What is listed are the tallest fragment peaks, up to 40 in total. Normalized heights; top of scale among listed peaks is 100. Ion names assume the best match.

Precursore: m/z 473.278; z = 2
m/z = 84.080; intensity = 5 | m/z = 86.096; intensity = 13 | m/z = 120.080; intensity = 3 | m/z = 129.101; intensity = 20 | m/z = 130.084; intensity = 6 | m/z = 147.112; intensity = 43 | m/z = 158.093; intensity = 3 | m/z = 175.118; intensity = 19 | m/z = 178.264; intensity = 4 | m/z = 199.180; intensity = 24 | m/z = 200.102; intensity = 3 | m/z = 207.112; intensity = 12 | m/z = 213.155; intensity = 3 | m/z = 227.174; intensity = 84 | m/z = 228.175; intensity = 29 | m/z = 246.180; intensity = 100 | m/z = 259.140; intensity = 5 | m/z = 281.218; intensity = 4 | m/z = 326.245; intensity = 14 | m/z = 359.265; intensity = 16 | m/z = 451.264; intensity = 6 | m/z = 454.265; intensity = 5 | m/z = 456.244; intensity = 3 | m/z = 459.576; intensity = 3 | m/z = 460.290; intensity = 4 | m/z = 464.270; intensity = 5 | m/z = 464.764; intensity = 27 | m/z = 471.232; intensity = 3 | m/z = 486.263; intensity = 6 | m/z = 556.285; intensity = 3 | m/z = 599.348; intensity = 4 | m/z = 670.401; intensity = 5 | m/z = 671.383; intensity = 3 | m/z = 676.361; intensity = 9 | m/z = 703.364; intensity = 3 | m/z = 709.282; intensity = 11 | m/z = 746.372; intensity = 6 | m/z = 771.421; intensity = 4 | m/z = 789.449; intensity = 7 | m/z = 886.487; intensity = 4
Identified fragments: 175.118 -> y(1); 460.290 -> y(4); 676.361 -> y(6); 789.449 -> y(7); 486.263 -> b(4); 599.348 -> b(5); 670.401 -> b(6); 771.421 -> b(7); 158.093 -> y(1)-NH3; 259.140 -> y(2)-NH3; 464.270 -> precursor-H2O²⁺; 464.764 -> precursor-NH3²⁺; 86.096 -> imm L/I
Peptide candidates:
1. RISEIATR, probability 99%
Mods: none
Elemental formula: C39H72N14O13
Calculated mass: 944.5403 Da
Cleavages seen: 6 of 7
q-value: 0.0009
Stretches of unproven order: S3-E4

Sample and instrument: Sample conditions: organism: Saccharomyces cerevisiae. Cleavage enzyme: trypsin. Precursor fragmentation: HCD.